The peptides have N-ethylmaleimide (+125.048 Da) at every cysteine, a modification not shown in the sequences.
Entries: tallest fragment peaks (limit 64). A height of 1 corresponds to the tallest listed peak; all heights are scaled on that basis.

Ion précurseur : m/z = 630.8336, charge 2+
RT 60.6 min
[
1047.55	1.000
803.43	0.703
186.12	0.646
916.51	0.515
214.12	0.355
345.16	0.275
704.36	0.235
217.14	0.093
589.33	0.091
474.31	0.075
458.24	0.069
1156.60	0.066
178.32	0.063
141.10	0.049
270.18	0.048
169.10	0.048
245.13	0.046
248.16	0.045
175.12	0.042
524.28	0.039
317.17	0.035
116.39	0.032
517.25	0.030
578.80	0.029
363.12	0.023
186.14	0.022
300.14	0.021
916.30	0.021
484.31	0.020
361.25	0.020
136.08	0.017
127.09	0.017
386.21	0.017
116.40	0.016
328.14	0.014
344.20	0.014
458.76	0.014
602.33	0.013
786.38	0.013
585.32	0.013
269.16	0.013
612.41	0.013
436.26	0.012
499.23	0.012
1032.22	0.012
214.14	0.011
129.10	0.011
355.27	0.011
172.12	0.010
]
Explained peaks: y1 +R 175.12, y4 +SIV 474.31, y5 +D 589.33, y6 +D 704.36, y7 +V 803.43, y8 +I 916.51, y8++ 458.76, y9 +M 1047.55, y9++ 524.28, b2 +NV 214.12, b3 +M 345.16, b4 +I 458.24, b3-NH3 328.14, a2 186.12, a3 317.17, internal-MI-CO 217.14, internal-MI 245.13, internal-VMI 344.20
Peptide call: NVMIVDDSIVR (prob. 99%)
Formula: C53H93N15O18S
Precursor mass error: -1.4 ppm
Share of listed intensity explained: 85%
Backbone bonds with an ion: 7 of 10
Observed mass: 1259.653 Da

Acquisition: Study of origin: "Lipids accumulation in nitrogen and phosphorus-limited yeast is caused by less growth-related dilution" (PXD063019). Organisms in this study: Yarrowia lipolytica and Rhodotorula toruloides. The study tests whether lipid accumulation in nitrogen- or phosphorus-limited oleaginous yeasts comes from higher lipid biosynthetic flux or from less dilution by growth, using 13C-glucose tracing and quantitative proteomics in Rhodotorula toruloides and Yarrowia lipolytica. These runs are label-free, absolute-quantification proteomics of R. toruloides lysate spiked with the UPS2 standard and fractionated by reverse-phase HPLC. Experimental condition: strain: IFO0880; material: cells; method: label-free data-dependent acquisition, Orbitrap Fusion Lumos. The enzyme used for digestion was trypsin. Which fragmentation method? HCD.